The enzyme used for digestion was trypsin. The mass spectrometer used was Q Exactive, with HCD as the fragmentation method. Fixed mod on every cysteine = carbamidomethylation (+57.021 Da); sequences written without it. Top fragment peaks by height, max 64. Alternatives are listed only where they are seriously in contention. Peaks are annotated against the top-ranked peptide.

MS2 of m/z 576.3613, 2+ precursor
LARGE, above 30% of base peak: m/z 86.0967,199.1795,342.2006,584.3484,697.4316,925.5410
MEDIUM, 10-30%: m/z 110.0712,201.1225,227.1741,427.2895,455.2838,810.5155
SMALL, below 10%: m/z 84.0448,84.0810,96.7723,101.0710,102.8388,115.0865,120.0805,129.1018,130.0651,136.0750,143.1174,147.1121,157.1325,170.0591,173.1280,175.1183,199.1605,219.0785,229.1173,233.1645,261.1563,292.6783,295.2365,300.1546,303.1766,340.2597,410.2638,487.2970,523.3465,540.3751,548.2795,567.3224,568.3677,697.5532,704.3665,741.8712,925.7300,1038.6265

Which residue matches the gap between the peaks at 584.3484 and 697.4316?
The gap is 113.0832, which matches leucine or isoleucine (L/I), residue mass 113.0841.

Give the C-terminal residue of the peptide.
It is arginine (R).

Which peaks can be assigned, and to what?
y1 +R = 175.1183; y2 +Q = 303.1766; y4 +AL = 487.2970; y5 +P = 584.3484; y5 2+ = 292.6783; y6 +L = 697.4316; y7 +I = 810.5155; y8 +D = 925.5410; y9 +L = 1038.6265; b2 +LL = 227.1741; b3 +D = 342.2006; b4 +I = 455.2838; b5 +L = 568.3677; y5-NH3 = 567.3224; a2 = 199.1795; a4 = 427.2895; a5 = 540.3751; int(LD-CO) = 201.1225; int(LD) = 229.1173; immonium Q-NH3 = 84.0448; immonium L/I = 86.0967; immonium Q = 101.0710

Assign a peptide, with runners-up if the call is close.
LLDILPALQR (99%)

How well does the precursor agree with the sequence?
Taking 576.3610 as the calculated m/z, the error equals +0.6 ppm.

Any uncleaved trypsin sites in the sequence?
Missed cleavages: none.